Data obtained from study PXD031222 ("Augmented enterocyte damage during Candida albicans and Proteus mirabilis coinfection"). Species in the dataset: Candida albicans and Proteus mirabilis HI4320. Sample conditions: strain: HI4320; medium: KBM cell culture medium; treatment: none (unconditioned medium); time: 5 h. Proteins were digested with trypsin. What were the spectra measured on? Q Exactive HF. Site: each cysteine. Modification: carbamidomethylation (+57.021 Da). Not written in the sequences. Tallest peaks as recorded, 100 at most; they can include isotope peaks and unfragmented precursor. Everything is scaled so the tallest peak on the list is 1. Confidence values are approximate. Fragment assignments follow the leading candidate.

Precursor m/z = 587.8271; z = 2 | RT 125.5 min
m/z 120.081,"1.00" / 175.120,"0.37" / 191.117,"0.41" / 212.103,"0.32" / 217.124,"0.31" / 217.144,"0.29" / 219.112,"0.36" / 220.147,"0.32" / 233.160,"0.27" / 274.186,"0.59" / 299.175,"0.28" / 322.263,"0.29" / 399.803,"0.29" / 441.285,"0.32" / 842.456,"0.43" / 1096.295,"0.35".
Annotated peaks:
175.120,y1 +R
441.285,b4
842.456,b7 +NRM
Call: AKQLNRMSAR
Certainty: fairly confident
Modified residues: none | Calculated monoisotopic mass: 1173.6401 Da | Precursor error: -0.4 ppm | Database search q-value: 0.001 | Source protein: TraW (A0A0H3VEC6) | Precursor neutral mass: 1173.640 Da | Residues whose order the peaks leave open: A1-L4, N5-M7, S8-A9